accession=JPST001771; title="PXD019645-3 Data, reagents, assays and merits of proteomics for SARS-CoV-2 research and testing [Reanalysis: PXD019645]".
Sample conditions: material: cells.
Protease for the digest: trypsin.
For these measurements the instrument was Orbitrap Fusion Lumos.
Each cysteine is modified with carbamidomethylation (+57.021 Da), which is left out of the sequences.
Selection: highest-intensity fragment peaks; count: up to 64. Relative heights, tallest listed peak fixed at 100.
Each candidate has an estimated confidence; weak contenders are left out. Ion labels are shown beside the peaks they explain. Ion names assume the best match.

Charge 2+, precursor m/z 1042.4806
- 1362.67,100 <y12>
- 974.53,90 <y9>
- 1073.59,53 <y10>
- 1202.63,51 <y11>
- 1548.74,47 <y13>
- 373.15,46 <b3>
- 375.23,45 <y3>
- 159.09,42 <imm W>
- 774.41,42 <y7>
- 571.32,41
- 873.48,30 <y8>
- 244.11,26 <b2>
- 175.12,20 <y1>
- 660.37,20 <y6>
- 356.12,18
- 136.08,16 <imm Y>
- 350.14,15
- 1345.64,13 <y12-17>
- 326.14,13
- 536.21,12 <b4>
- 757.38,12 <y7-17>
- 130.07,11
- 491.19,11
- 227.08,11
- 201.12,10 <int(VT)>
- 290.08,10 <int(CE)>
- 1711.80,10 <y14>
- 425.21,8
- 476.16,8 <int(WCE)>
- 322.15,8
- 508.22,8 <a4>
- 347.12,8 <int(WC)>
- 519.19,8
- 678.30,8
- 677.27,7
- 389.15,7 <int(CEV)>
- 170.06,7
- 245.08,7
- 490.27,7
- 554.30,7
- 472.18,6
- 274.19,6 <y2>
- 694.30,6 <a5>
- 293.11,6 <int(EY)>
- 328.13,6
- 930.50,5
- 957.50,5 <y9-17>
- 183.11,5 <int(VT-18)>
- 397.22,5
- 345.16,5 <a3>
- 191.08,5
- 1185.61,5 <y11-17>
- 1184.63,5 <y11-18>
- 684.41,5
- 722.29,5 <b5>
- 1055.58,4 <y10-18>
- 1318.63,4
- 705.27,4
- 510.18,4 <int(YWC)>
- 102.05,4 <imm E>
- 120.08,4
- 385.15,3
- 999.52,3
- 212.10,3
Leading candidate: WGEYWCEVTVNGLDTVR - 99%
PTMs: only the fixed ones
Molecular formula: C93H134N24O29S
Calculated mass: 2082.9469 Da
Matched intensity: 77%
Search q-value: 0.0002
Neutral mass: 2082.947 Da
Order taken from the database: W1-G2, G12-D14